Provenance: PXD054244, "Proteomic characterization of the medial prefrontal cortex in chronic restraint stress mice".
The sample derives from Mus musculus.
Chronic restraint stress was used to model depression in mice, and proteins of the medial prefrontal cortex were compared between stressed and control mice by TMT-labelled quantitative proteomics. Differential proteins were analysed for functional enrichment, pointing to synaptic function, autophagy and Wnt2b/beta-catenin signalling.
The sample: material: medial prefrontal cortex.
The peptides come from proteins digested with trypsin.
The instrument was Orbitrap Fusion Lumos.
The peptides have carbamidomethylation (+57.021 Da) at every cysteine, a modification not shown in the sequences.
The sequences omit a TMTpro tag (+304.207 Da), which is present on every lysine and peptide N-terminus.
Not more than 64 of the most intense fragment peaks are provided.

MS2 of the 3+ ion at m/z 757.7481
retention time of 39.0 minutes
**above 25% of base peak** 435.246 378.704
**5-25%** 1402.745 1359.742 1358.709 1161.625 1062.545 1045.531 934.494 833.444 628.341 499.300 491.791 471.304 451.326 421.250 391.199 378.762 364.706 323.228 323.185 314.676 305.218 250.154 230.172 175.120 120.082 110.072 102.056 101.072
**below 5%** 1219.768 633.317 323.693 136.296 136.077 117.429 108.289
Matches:
* GHEQILQVQTSILESER (prob. 99%)
PTMs: only the fixed ones
Calculated monoisotopic mass: 2270.2191 Da
Mass error: +1.5 ppm
Bonds covered: 12 of 16
Protein: Netrin receptor UNC5D (Unc5d, Q8K1S2)
Precursor neutral mass: 2270.222 Da
Residues the ladder does not order: G1-H2, S11-I12, L13-E14, S15-E16
Annotation: immonium Q (101.072) | immonium E (102.056) | immonium H (110.072) | y1 (175.120) | b2++ (250.154) | whole tag (305.218) | b3++ (314.676) | y6-H2O++ (364.706) | b4++ (378.704) | y3 (391.199) | b5++ (435.246) | a2 (471.304) | b6++ (491.791) | b2 (499.300) | b3 (628.341) | y5 (633.317) | y7 (833.444) | y8 (934.494) | y9-NH3 (1045.531) | y9 (1062.545) | y10 (1161.625) | y12 (1402.745)